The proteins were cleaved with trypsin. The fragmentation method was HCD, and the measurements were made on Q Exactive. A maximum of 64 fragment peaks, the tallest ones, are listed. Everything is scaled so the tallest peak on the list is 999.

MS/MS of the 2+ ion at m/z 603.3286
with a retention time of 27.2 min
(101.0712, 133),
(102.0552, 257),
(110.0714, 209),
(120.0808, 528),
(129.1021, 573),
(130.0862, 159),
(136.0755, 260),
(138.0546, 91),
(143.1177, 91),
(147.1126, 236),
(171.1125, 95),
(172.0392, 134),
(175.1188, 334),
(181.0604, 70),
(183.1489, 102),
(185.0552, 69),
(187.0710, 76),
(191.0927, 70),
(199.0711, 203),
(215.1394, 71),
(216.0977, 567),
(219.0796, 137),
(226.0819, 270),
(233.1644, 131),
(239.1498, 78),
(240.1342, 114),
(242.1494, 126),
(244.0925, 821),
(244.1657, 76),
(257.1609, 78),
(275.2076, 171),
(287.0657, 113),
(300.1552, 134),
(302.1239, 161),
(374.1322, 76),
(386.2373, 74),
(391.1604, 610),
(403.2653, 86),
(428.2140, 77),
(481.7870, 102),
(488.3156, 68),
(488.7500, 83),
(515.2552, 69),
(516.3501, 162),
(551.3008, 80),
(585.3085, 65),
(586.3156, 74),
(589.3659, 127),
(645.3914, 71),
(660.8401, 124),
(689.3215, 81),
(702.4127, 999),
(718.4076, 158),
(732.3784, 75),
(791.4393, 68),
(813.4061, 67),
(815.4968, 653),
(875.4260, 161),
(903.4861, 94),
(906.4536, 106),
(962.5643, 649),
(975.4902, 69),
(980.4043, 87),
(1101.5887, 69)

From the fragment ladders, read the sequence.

A neutral mass of 1204.643 Da follows from the precursor at m/z 603.3286 with charge 2+.

y series, read from the C-terminus, starting from water plus a proton (19.018):
y1 147.1126: +128.0948 = K
y2 275.2076: +128.0950 = K
y3 403.2653: +128.0577 = Q
y4 516.3501: +113.0848 = L/I
y5 645.3914: +129.0413 = E
y6 702.4127: +57.0213 = G
y7 815.4968: +113.0841 = L/I
y8 962.5643: +147.0675 = F
MH+ exceeds the last y ion by 243.09, corresponding to a gap, perhaps D + Q, or E + N, or G + W

b ladder from the N-terminus, baseline proton = 1.007:
b2 244.0925: +243.0852 = a gap, perhaps D + Q, or E + N, or G + W
b3 391.1604: +147.0679 = F

Putting the steps together: [243.0852]FLGELQKK. This is not a full sequence. Leu and Ile weigh the same, so both are written L.

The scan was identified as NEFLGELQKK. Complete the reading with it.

The gap of 243.0852 is NE, calculated 243.086.
Whole peptide: calculated 1204.645 Da, measured 1204.643.

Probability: 0.99
Interpreted peaks: y6 = 702.4127, b2 = 244.0925, y7 = 815.4968, y8 = 962.5643, b3 = 391.1604, y1-18 = 129.1021, a2 = 216.0977, Imm-F = 120.0808, b2-18 = 226.0819, Imm-E = 102.0552, y1 = 147.1126, y2 = 275.2076, y4 = 516.3501, y1-17 = 130.0862, internal LGE = 300.1552, Imm-Q = 101.0712, internal LQ = 242.1494, y8^2 = 481.7870, internal LG = 171.1125, internal LG-28 = 143.1177, y3 = 403.2653, internal QK = 257.1609, internal GELQ = 428.2140, b3-17 = 374.1322, internal GE = 187.0710, y3-17 = 386.2373, y5 = 645.3914